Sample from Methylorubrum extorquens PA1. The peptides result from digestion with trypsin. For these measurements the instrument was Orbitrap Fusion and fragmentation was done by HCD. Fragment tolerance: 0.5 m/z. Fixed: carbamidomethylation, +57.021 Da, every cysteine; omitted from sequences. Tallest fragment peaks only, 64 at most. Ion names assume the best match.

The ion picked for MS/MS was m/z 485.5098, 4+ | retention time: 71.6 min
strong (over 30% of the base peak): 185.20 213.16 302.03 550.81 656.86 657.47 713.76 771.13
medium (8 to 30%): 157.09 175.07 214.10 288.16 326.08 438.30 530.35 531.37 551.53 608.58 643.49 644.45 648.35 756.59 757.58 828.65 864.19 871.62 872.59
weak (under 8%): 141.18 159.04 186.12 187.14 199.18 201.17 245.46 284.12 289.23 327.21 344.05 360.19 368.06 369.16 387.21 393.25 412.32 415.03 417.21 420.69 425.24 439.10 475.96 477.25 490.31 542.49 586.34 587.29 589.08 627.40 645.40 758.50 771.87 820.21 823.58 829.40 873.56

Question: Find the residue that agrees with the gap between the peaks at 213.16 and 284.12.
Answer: Between the peaks lies a gap of 70.96, matching alanine (A), for which the residue mass is 71.04.

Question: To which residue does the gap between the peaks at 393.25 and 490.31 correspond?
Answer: The gap is 97.06, which matches proline (P), residue mass 97.05.

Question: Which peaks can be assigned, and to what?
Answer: 175.07 [y1]; 393.25 [y3]; 490.31 [y4]; 477.25 [y8 2+]; 608.58 [y10 2+]; 438.30 [y11 3+]; 713.76 [y12 2+]; 771.13 [y13 2+]; 828.65 [y14 2+]; 864.19 [y15 2+]; 213.16 [b2]; 284.12 [b3]; 157.09 [y1-H2O]; 185.20 [a2]; 656.86 [y11 2+ or b12 2+]

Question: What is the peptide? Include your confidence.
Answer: VLADDLPDFLGRHPAFR - very high, 99%

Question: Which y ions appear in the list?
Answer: y1, y3, y4, y8, y10, y11, y12, y13, y14 and y15.